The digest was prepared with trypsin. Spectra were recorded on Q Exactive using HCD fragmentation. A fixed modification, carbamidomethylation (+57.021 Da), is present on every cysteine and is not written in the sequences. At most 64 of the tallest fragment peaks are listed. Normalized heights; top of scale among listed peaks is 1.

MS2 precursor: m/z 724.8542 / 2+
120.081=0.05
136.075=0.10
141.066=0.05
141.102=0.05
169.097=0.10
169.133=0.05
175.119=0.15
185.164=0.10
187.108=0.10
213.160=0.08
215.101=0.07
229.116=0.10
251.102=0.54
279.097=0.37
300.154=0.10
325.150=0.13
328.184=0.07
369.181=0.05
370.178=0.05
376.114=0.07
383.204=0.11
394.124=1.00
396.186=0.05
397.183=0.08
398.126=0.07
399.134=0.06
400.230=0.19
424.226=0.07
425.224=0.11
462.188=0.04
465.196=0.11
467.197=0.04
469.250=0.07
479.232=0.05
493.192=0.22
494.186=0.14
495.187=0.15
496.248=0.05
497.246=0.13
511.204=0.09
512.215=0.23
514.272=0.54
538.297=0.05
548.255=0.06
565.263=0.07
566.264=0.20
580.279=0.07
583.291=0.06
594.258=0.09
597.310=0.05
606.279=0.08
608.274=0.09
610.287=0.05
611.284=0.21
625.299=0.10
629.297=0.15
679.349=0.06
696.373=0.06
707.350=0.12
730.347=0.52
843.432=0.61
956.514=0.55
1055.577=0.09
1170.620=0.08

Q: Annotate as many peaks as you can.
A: 175.12 (y1 +R), 400.23 (y3 +PQ), 514.27 (y4 +N), 629.30 (y5 +D), 730.35 (y6 +T), 843.43 (y7 +L), 956.51 (y8 +L), 1055.58 (y9 +V), 1170.62 (y10 +D), 279.10 (b2 +DY), 394.12 (b3 +D), 493.19 (b4 +V), 606.28 (b5 +L), 383.20 (y3-NH3), 497.25 (y4-NH3), 611.28 (y5-H2O), 376.11 (b3-H2O), 251.10 (a2), 465.20 (a4), 185.16 (int(VL-CO)), 187.11 (int(DV-CO)), 213.16 (int(VL)), 215.10 (int(DV)), 328.18 (int(DVL)), 136.08 (immonium Y)

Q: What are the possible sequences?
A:
- DYDVLLTDNPQR (secure)

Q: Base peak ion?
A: m/z 394.124, ion b3, the first 3 residues (DYD), charge 1+.

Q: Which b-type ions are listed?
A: b2, b3, b4 and b5.

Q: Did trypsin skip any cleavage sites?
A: Count: 0.